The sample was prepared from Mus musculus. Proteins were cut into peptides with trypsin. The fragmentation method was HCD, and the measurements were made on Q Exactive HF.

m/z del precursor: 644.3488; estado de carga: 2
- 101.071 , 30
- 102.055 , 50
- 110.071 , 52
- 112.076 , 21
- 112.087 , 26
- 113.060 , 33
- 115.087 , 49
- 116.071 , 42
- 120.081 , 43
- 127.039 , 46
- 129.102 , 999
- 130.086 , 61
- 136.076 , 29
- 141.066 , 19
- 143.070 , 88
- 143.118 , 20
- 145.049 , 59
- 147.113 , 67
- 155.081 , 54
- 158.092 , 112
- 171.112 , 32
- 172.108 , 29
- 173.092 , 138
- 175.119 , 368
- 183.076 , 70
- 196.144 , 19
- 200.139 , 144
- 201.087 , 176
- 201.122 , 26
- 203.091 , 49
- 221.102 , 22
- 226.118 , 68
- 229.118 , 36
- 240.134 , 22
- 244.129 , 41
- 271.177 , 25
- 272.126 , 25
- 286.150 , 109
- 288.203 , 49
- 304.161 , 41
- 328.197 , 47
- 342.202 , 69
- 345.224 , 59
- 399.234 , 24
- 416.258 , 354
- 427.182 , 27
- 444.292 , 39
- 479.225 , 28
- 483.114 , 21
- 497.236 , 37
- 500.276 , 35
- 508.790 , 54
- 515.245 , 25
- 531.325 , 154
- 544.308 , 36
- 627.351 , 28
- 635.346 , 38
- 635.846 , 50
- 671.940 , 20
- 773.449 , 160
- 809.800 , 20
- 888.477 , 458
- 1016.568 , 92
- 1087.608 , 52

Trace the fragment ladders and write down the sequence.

Precursor record: m/z 644.3488 | charge 2+ | neutral mass 1286.683 Da.

From a start of water plus a proton (19.018), the y ions read from the C-terminal end:
y1 175.119: +156.101 = R
y2 288.203: +113.084 = L/I
y3 345.224: +57.021 = G
y4 444.292: +99.068 = V
y5 531.325: +87.033 = S
y7 773.449: +242.124 = a gap (could be E + L/I, or K + N, in either order)
y8 888.477: +115.028 = D
y9 1016.568: +128.091 = K
y10 1087.608: +71.040 = A
What is left from the last y ion to MH+: 200.08 = a gap (could be A + E, in either order)

Here is the b series, read from the N-terminus and starting from a proton (1.007):
b2 201.087: +200.080 = a gap (could be A + E, in either order)
b3 272.126: +71.039 = A
b5 515.245: +243.119 = a gap (could be D + K, or G + W, or R + S, in either order)

Combined: [200.080 Da]AKD[242.124 Da]SVGLR. These steps give only the mass of each gap. Mass does not tell L from I, so L stands for either.

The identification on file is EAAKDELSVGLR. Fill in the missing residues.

Gap 200.080 -> EA (200.080)
Gap 242.124 -> EL (242.127)
The whole peptide comes to 1286.683 Da, against 1286.683 measured.

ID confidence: 99%
Annotated peaks: 175.119 y1 | 288.203 y2 | 345.224 y3 | 444.292 y4 | 531.325 y5 | 773.449 y7 | 888.477 y8 | 1016.568 y9 | 508.790 y9^2+ | 1087.608 y10 | 544.308 y10^2+ | 201.087 b2 | 272.126 b3 | 515.245 b5 | 158.092 y1-NH3 | 271.177 y2-NH3 | 328.197 y3-NH3 | 500.276 y9-NH3^2+ | 183.076 b2-H2O | 497.236 b5-H2O | 102.055 a1 | 173.092 a2 | 244.129 a3 | 635.346 precursor-H2O^2+ | 143.118 internal GL-CO | 171.112 internal GL | 200.139 internal AK | 201.122 internal LS | 112.087 immonium R-NH3 | 635.846 precursor-H2O^2+ M+1